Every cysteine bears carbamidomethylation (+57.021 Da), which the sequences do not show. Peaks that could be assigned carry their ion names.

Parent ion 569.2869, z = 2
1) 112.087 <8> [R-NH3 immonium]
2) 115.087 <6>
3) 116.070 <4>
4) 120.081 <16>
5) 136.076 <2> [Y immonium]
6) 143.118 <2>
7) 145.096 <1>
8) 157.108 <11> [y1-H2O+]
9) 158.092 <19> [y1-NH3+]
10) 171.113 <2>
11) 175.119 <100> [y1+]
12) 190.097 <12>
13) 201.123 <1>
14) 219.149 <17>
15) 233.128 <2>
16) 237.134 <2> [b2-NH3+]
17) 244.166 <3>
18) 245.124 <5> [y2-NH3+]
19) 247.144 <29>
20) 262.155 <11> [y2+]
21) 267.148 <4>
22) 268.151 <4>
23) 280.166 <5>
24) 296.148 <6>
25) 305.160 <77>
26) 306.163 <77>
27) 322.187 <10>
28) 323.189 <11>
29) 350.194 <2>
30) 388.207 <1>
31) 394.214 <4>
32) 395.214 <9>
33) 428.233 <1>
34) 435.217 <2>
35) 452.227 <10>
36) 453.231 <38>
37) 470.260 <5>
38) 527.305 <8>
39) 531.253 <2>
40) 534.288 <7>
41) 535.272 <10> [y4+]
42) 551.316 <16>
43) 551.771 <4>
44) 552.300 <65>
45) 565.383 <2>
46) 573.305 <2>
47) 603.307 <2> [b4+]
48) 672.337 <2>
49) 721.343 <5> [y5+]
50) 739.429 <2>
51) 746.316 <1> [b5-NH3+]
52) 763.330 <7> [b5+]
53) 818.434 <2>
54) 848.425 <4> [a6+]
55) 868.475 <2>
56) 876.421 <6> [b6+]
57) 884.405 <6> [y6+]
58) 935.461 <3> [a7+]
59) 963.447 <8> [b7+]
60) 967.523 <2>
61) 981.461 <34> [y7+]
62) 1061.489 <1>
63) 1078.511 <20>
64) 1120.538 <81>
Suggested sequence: RPYWCISR (0.99)
Calculated monoisotopic mass: 1136.5549 Da; Precursor error: +3.8 ppm; Intensity explained: 30%; Cleavages seen: 7 of 7

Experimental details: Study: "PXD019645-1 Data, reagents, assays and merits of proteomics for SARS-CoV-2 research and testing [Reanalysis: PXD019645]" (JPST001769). The data also served to build spectral libraries for DIA and PRM assays of SARS-CoV-2 proteins. Proteins were digested with trypsin. Instrument | Orbitrap Fusion Lumos.